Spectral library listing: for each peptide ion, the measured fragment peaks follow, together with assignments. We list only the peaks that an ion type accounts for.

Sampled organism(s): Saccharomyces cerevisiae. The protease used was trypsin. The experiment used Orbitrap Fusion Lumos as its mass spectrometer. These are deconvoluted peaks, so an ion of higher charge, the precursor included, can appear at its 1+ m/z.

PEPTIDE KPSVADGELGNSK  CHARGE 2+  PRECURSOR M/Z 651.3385
209.13 | 30 "b2-NH3"
216.13 | 17 "y2-H2O"
226.16 | 73 "b2"
234.14 | 41 "y2"
284.16 | 21 "int. PSV"
355.20 | 31 "int. PSVA"
405.21 | 46 "y4"
412.26 | 35 "b4"
518.30 | 55 "y5"
598.32 | 21 "b6"
704.36 | 102 "y7"
784.39 | 28 "b8"
819.38 | 35 "y8"
890.42 | 160 "y9"
897.46 | 22 "b9"
989.49 | 75 "y10"
1058.51 | 31 "y11-H2O"
1076.52 | 172 "y11"
1155.57 | 52 "b12"
1173.58 | 412 "y12"
1301.67 | 999 "p"
Conf.: 99%

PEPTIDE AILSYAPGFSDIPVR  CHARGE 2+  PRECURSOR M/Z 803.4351
185.13 | 148 "b2"
201.12 | 71 "int. LS"
235.11 | 20 "int. YA"
251.10 | 26 "int. SY"
298.21 | 46 "b3"
304.13 | 25 "int. SYA-H2O"
316.15 | 26 "int. SDI"
322.14 | 22 "int. SYA"
367.23 | 54 "b4-H2O"
371.24 | 77 "y3"
385.25 | 31 "b4"
435.23 | 26 "int. LSYA"
484.32 | 126 "y4"
494.27 | 74 "y9++"
619.34 | 40 "b6"
686.39 | 22 "y6"
890.48 | 74 "y8"
969.52 | 24 "y9-H2O"
987.53 | 999 "y9"
1058.56 | 292 "y10"
1221.63 | 171 "y11"
1308.66 | 222 "y12"
1421.74 | 111 "y13"
Conf.: 99%

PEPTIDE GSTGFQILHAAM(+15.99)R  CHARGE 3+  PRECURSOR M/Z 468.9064
228.10 | 143 "b3-H2O"
305.13 | 155 "y2-NH3"
322.16 | 162 "y2"
329.19 | 81 "y3-CH4SO"
333.16 | 307 "int. GFQ"
357.69 | 90 "y6++"
393.19 | 151 "y3"
400.23 | 284 "y4-CH4SO"
464.23 | 362 "y4"
537.29 | 673 "y5-CH4SO"
601.29 | 999 "y5"
650.38 | 581 "y6-CH4SO"
714.37 | 593 "y6"
763.46 | 320 "y7-CH4SO"
827.46 | 413 "y7"
891.52 | 165 "y8-CH4SO"
938.49 | 296 "y8-NH3"
955.52 | 332 "y8"
1038.59 | 147 "y9-CH4SO"
1095.61 | 391 "y10-CH4SO"
1102.59 | 444 "y9"
1159.61 | 726 "y10"
1196.66 | 102 "y11-CH4SO"
1242.64 | 154 "y11-H2O"
1260.66 | 113 "y11"
Conf.: 99%

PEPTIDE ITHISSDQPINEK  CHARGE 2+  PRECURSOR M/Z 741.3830
258.14 | 99 "y2-H2O"
311.17 | 188 "b6-H2O++"
334.19 | 233 "b3-H2O"
338.18 | 222 "int. HIS"
352.20 | 749 "b3"
373.17 | 131 "y3-NH3"
390.20 | 148 "y3"
465.28 | 156 "b4"
600.34 | 596 "y5"
710.39 | 83 "y6-H2O"
711.37 | 155 "y6-NH3"
882.43 | 293 "b8"
930.46 | 128 "y8"
1017.49 | 999 "y9"
1130.57 | 513 "y10"
1267.63 | 623 "y11"
Conf.: 99%